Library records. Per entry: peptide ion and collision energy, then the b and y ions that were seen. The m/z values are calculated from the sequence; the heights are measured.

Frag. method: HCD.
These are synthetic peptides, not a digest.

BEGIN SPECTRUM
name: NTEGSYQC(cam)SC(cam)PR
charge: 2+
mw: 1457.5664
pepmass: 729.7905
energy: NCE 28
m/z	Relative intensity	label
1243.483	0.45	y(10)
1114.440	1.00	y(9)
1057.419	0.28	y(8)
970.387	0.38	y(7)
807.324	0.45	y(6)
679.265	0.45	y(5)
519.234	0.23	y(4)
432.202	0.11	y(3)
345.140	0.06	b(3)
272.172	0.33	y(2)
216.098	0.55	b(2)
END SPECTRUM

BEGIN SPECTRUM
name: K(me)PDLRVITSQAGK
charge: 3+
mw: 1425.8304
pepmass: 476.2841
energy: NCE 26
m/z	Relative intensity	label
642.867	0.75	y(12) 2+
640.870	0.40	b(12) 2+
612.359	0.18	b(11) 2+
594.341	0.08	y(11) 2+
591.310	0.04	y(6)
576.840	0.21	b(10) 2+
536.827	1.00	y(10) 2+
512.811	0.05	b(9) 2+
490.262	0.01	y(5)
355.198	0.30	b(3)
312.695	0.01	b(5) 2+
275.171	0.04	y(3)
240.171	0.04	b(2)
204.134	0.11	y(2)
147.113	0.10	y(1)
END SPECTRUM

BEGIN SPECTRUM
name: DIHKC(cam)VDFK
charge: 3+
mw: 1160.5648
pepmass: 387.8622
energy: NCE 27
m/z	Relative intensity	label
868.398	0.03	b(7)
796.402	0.09	y(6)
753.371	0.03	b(6)
668.307	0.14	y(5)
654.303	0.04	b(5)
523.776	0.03	y(8) 2+
508.277	0.07	y(4)
467.234	0.89	y(7) 2+
434.703	0.29	b(7) 2+
409.208	0.16	y(3)
398.705	0.11	y(6) 2+
377.189	0.10	b(6) 2+
366.177	0.11	b(3)
334.657	0.02	y(5) 2+
327.655	0.06	b(5) 2+
294.181	1.00	y(2)
229.118	0.07	b(2)
147.113	0.31	y(1)
END SPECTRUM

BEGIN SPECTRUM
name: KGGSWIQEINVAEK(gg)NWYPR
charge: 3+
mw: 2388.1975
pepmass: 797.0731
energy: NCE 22
m/z	Relative intensity	label
1412.717	0.14	b(13)
1390.686	0.10	y(10)
1283.674	0.24	b(12)
1276.643	0.12	y(9)
1212.637	0.25	b(11)
1177.575	0.65	y(8)
1131.059	0.11	y(18) 2+
1113.569	0.42	b(10)
1106.538	0.57	y(7)
1059.524	0.47	b(17) 2+
999.526	0.43	b(9)
977.992	0.32	b(16) 2+
977.495	0.34	y(6)
886.442	0.43	b(8)
884.952	0.13	b(15) 2+
880.939	0.09	y(13) 2+
827.931	0.23	b(14) 2+
757.399	0.18	b(7)
752.389	0.16	y(11) 2+
735.357	0.55	y(5)
706.862	0.08	b(13) 2+
695.847	0.17	y(10) 2+
642.341	0.16	b(12) 2+
638.825	0.09	y(9) 2+
629.341	0.23	b(6)
621.314	0.24	y(4)
606.822	0.53	b(11) 2+
589.291	0.30	y(8) 2+
557.288	0.49	b(10) 2+
553.773	0.17	y(7) 2+
516.257	0.08	b(5)
500.267	0.13	b(9) 2+
489.251	0.19	y(6) 2+
443.725	0.14	b(8) 2+
435.235	0.56	y(3)
272.172	1.00	y(2)
186.124	0.07	b(2)
175.119	0.11	y(1)
END SPECTRUM

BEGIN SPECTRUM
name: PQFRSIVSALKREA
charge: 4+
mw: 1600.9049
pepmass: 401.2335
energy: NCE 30
m/z	Relative intensity	label
986.542	0.04	b(9)
915.505	0.06	b(8)
873.515	0.05	y(8)
828.473	0.03	b(7)
774.447	0.48	y(7)
729.404	0.11	b(6)
688.904	0.03	y(12) 2+
687.415	0.22	y(6)
616.378	0.42	y(5)
537.319	0.04	y(10) 2+
503.294	1.00	y(4)
502.291	0.64	y(13) 3+
493.775	0.03	b(9) 2+
459.605	0.41	y(12) 3+
458.256	0.19	b(8) 2+
437.261	0.13	y(8) 2+
414.740	0.17	b(7) 2+
387.727	0.26	y(7) 2+
375.199	0.29	y(3)
373.187	0.01	b(3)
365.206	0.19	b(6) 2+
344.211	0.14	y(6) 2+
308.692	0.20	y(5) 2+
308.664	0.05	b(5) 2+
265.148	0.03	b(4) 2+
252.150	0.07	y(4) 2+
226.119	0.13	b(2)
END SPECTRUM

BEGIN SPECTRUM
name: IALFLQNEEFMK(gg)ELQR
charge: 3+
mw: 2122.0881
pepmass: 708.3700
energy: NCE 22
m/z	Relative intensity	label
1194.594	0.04	y(8)
1065.551	0.03	y(7)
1058.552	0.03	b(9)
1005.509	0.40	y(15) 2+
974.995	0.02	b(15) 2+
969.991	1.00	y(14) 2+
918.483	0.07	y(6)
913.449	1.00	y(13) 2+
854.424	0.02	b(13) 2+
839.914	0.72	y(12) 2+
787.442	0.08	y(5)
783.372	0.38	y(11) 2+
719.343	0.17	y(10) 2+
686.424	0.04	b(6)
662.322	0.02	y(9) 2+
597.800	0.04	y(8) 2+
558.365	0.07	b(5)
545.304	0.10	y(4)
533.279	0.07	y(7) 2+
459.745	0.04	y(6) 2+
445.281	0.14	b(4)
416.262	0.03	y(3)
394.225	0.03	y(5) 2+
303.178	0.06	y(2)
298.213	0.27	b(3)
185.128	0.43	b(2)
175.119	0.05	y(1)
END SPECTRUM

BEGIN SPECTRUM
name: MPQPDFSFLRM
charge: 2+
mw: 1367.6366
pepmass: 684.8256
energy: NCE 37
m/z	Relative intensity	label
1237.603	0.07	y(10)
1140.551	0.12	y(9)
1012.492	1.00	y(8)
915.439	0.12	y(7)
800.412	0.41	y(6)
653.344	0.12	y(5)
566.312	0.05	y(4)
506.750	0.02	y(8) 2+
419.243	0.03	y(3)
357.159	0.16	b(3)
306.159	0.04	y(2)
229.101	0.05	b(2)
END SPECTRUM

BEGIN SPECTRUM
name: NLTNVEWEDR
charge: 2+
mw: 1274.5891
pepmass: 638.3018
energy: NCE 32
m/z	Relative intensity	label
1048.469	1.00	y(8)
947.422	0.50	y(7)
833.379	0.28	y(6)
734.310	0.49	y(5)
605.268	0.36	y(4)
542.293	0.04	b(5)
443.225	0.02	b(4)
419.188	0.09	y(3)
329.182	0.09	b(3)
290.146	0.12	y(2)
228.134	0.31	b(2)
175.119	0.20	y(1)
END SPECTRUM

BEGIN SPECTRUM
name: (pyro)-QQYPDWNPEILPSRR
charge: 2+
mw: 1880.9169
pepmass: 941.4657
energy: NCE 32
m/z	Relative intensity	label
1707.812	0.02	b(14)
1081.611	0.02	y(9)
967.568	0.09	y(8)
915.363	0.02	b(7)
821.920	0.04	y(13) 2+
801.320	0.03	b(6)
741.473	0.05	y(6)
740.389	0.14	y(12) 2+
634.349	1.00	y(10) 2+
628.389	0.04	y(5)
615.241	0.06	b(5)
541.309	0.06	y(9) 2+
515.305	0.07	y(4)
484.288	0.15	y(8) 2+
403.161	0.09	b(3)
240.098	0.05	b(2)
175.119	0.14	y(1)
END SPECTRUM

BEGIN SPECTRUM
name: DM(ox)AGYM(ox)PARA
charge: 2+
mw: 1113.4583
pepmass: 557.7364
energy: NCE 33
m/z	Relative intensity	label
852.403	0.43	y(8)
781.366	0.39	y(7)
724.345	0.14	y(6)
701.227	0.01	b(6)
561.281	0.24	y(5)
554.192	0.05	b(5)
500.223	0.02	y(9) 2+
426.705	0.04	y(8) 2+
414.246	0.78	y(4)
391.128	0.11	b(4)
362.676	0.02	y(6) 2+
334.107	0.21	b(3)
317.193	0.02	y(3)
281.144	0.02	y(5) 2+
263.070	1.00	b(2)
246.156	0.08	y(2)
END SPECTRUM